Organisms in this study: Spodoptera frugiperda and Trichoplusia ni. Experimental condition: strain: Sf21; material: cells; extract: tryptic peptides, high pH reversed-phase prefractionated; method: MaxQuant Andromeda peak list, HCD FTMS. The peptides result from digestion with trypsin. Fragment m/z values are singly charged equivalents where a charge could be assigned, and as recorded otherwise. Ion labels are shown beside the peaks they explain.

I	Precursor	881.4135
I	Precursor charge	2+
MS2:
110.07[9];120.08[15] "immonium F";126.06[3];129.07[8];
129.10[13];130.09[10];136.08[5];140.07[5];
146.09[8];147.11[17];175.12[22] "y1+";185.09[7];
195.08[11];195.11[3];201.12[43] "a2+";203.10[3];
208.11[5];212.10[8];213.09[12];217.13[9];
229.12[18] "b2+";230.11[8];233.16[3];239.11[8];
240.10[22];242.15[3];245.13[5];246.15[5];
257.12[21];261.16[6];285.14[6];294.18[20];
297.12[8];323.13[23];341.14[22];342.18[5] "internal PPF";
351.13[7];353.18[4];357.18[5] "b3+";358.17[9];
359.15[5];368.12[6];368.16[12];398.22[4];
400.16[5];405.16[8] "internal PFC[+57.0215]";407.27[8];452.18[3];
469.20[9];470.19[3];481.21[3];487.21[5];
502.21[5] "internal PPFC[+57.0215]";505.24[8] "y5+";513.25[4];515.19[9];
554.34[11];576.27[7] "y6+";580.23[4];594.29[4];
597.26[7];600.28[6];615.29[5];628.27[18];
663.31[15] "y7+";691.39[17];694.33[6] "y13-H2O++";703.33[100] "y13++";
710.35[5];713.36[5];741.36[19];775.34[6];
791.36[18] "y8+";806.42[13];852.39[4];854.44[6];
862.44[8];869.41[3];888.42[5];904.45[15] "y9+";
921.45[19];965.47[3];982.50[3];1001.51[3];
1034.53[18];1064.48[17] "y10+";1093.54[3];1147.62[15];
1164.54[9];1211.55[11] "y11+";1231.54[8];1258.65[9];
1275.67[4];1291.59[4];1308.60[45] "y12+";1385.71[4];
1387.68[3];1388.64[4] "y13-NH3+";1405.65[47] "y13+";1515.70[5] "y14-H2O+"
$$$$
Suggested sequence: DLQPPFC[+57.0215]IQSAGASDR (confidence 99%)
Modifications: carbamidomethylation on C7
Elemental formula: C74H116N22O26S
Calculated monoisotopic mass: 1760.8152 Da
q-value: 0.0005
Neutral mass: 1760.812 Da
Stretches of unproven order: D1-L2, G12-D15